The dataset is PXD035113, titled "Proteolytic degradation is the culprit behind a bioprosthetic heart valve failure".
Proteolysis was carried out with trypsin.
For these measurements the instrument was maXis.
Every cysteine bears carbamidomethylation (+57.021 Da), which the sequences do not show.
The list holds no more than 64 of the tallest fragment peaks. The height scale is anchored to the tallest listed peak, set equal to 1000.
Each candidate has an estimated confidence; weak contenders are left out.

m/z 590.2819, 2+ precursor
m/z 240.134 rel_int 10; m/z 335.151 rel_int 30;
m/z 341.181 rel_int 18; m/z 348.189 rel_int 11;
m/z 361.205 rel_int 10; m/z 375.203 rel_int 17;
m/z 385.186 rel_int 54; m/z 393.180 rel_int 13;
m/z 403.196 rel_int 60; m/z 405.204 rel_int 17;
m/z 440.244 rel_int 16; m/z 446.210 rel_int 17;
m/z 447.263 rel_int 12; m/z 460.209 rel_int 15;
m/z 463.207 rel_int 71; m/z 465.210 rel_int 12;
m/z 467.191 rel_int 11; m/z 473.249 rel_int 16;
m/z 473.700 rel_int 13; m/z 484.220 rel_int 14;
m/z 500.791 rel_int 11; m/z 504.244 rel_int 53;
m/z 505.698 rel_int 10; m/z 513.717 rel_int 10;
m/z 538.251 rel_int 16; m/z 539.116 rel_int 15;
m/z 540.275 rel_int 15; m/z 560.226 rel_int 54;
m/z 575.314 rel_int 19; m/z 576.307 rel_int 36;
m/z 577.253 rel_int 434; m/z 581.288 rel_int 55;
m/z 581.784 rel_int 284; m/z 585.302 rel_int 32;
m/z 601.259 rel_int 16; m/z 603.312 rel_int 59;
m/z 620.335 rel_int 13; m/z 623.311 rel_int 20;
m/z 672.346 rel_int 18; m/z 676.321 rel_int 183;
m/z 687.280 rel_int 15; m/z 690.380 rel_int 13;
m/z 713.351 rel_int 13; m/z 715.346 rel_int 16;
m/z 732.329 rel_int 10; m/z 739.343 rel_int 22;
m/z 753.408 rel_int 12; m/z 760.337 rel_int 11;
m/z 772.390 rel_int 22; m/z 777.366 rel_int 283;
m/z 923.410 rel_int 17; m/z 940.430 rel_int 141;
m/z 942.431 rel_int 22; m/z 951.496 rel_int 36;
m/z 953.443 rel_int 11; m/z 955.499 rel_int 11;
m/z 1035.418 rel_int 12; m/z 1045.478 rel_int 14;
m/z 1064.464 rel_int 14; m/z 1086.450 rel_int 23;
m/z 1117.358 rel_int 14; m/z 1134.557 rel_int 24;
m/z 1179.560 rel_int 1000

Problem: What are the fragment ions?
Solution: y2+ +CR at 335.151, y3+ +Q at 463.207, y4+ +N at 577.253, y5+ +V at 676.321, y6+ +T at 777.366, y7+ +Y at 940.430, b2+ +[-17.0265]-QK at 240.134, b3+ +Y at 403.196, b4+ +T at 504.244, b5+ +V at 603.312, y4-NH3+ at 560.226, y6-NH3+ at 760.337, y7-NH3+ at 923.410, b3-H2O+ at 385.186, b5-H2O+ at 585.302, a3+ at 375.203, a5+ at 575.314, precursor+ at 1179.560

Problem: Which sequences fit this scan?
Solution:
- [-17.0265]-QKYTVNQCR, near certain, 99%

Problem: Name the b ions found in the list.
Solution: b2, b3, b4 and b5.

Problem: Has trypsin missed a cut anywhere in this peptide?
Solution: Missed sites: 1, after K2.

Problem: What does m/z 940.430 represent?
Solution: What appears at m/z 940.430 is y7+, namely the last 7 residues (YTVNQCR), charge 1+.

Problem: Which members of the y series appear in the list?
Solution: y2, y3, y4, y5, y6 and y7.